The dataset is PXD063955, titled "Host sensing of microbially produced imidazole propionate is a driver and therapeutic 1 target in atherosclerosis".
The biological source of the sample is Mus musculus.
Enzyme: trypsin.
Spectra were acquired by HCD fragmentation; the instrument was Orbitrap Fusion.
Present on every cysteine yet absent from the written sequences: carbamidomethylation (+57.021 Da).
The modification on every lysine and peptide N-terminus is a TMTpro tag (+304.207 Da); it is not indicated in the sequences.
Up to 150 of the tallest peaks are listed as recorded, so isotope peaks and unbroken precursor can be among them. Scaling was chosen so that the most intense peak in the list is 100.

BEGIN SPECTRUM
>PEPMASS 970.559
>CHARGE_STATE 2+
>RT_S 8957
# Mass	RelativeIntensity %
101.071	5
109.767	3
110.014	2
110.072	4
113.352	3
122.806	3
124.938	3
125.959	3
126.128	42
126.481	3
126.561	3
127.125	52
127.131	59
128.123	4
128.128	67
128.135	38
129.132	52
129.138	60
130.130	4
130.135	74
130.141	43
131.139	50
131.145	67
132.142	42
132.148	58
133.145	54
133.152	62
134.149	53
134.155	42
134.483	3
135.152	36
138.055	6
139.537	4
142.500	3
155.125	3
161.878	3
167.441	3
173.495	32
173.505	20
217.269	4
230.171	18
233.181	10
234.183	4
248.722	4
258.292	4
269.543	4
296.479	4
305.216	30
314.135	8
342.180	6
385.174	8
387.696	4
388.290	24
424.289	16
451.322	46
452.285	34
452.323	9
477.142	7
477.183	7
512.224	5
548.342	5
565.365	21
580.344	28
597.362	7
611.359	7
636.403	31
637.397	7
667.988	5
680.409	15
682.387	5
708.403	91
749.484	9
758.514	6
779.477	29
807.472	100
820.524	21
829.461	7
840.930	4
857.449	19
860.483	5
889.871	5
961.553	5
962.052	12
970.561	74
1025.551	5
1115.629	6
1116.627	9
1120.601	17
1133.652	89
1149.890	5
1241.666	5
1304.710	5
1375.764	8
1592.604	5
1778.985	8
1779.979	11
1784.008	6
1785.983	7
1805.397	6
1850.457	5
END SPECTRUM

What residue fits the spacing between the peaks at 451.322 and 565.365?
The two peaks differ by 114.043; this matches asparagine (N), residue mass 114.043.

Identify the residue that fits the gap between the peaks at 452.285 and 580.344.
A residue mass of 128.059, that of glutamine (Q), matches the observed gap of 128.059.

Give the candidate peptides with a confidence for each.
FQQVPTDALANK
Confidence in the match: secure, 99%

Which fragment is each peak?
101.07 is Imm-Q | 126.13 is tag reporter | 127.13 is tag reporter | 127.13 is tag reporter | 128.12 is tag reporter | 128.13 is tag reporter | 128.14 is tag reporter | 129.13 is tag reporter | 129.14 is tag reporter | 130.13 is tag reporter | 130.14 is tag reporter | 130.14 is tag reporter | 131.14 is tag reporter | 131.15 is tag reporter | 132.14 is tag reporter | 132.15 is tag reporter | 133.15 is tag reporter | 133.15 is tag reporter | 134.15 is tag reporter | 134.16 is tag reporter | 135.15 is tag reporter | 305.22 is cleaved tag | 314.14 is PTD internal | 385.17 is PTDA internal | 424.29 is a1 | 451.32 is y1 | 452.29 is b1 | 452.32 is y1 isotope | 548.34 is y2-17 | 565.37 is y2 | 580.34 is b2 | 636.40 is y3 | 680.41 is a3 | 708.40 is b3 | 749.48 is y4 | 779.48 is a4 | 807.47 is b4 | 820.52 is y5 | 961.55 is p-18^2 | 962.05 is p-17^2 | 970.56 is p^2 | 1116.63 is y8-17 | 1120.60 is b7 | 1133.65 is y8 | 1375.76 is b10

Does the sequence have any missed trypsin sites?
Missed sites: 0.